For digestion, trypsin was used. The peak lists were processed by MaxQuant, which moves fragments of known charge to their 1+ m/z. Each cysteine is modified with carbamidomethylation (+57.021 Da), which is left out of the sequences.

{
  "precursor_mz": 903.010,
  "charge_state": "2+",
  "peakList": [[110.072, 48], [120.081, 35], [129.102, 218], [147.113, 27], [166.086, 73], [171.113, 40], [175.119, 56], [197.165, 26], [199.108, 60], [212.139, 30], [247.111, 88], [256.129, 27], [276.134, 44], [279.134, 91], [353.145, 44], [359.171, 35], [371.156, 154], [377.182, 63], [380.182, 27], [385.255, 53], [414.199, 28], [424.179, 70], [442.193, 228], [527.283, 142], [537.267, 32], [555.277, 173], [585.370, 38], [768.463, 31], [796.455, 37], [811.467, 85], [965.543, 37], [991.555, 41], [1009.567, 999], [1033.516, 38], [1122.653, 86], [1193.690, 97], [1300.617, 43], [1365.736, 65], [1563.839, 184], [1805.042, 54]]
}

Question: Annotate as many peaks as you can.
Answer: y1 = 175.119 | y3 = 385.255 | y5 = 585.370 | y7 = 811.467 | y9 = 1009.567 | y10 = 1122.653 | y11 = 1193.690 | y13 = 1365.736 | y15 = 1563.839 | b8 = 796.455 | y9-H2O = 991.555 | a8 = 768.463 | int PT-CO = 171.113 | int PT = 199.108 | int PTG = 256.129 | int PTGD = 371.156 | int PTGDA = 442.193 | int PTGDAI = 555.277

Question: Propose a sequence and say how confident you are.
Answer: KLPTGDAIPTPETVPLR
Assignment confidence: confident, 99%

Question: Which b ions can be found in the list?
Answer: b8.

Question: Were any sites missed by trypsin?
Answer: Yes: after K1 (1 in all).

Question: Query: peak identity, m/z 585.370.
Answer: m/z 585.370, ion y5, the last 5 residues (TVPLR), charge 1+.